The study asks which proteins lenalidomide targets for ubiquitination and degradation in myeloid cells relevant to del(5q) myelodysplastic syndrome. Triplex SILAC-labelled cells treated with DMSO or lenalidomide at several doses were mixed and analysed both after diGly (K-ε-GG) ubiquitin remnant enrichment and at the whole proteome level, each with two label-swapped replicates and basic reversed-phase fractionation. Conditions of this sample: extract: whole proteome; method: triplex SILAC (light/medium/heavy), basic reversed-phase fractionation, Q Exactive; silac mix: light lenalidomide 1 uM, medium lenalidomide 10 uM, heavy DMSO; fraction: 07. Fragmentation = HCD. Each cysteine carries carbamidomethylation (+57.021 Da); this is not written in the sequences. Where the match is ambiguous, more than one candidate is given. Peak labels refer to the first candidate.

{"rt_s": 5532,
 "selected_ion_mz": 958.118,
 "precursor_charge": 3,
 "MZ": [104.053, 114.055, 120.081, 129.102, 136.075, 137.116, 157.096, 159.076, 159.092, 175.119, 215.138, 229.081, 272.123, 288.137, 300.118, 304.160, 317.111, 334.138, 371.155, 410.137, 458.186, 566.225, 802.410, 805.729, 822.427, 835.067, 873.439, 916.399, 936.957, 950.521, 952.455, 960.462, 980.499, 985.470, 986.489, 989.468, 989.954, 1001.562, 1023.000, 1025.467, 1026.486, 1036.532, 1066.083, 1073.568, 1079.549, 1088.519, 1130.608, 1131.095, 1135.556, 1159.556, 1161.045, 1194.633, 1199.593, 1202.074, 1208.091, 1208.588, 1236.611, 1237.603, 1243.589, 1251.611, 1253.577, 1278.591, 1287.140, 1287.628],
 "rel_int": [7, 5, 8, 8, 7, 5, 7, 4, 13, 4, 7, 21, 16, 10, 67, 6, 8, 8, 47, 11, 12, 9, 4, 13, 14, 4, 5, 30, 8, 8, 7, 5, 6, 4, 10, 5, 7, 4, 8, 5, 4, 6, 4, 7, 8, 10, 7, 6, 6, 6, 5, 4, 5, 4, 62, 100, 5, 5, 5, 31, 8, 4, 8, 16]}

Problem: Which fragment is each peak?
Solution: y20^2 13C at 1208.588, b3 at 300.118, y20^2 at 1208.091, b4 at 371.155, y21^2 at 1251.611, b2 at 229.081, a3 at 272.123, y13^2 at 822.427, imm(W) at 159.092, b5 at 458.186, y16^2 at 986.489, y22^2 at 1287.140, y15^2 at 936.957, y18^2 at 1079.549, p-NH3^3 at 952.455, y9 at 1073.568, y19^2 at 1159.556, y2 at 304.160, y8 at 960.462, b1 at 114.055, y20-NH3^2 at 1199.593, y7 at 873.439, y6 at 802.410, y1 at 175.119, y22-NH3^2 at 1278.591, int. AS at 159.076

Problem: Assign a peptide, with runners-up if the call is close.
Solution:
#1 (ac)-ADAASPCSVVNDLRWDLSAQQIEER (0.99)

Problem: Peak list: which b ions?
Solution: b1, b2, b3, b4 and b5.

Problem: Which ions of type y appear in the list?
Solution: y1, y2, y6, y7, y8, y9, y13, y15, y16, y18, y19, y20, y21 and y22.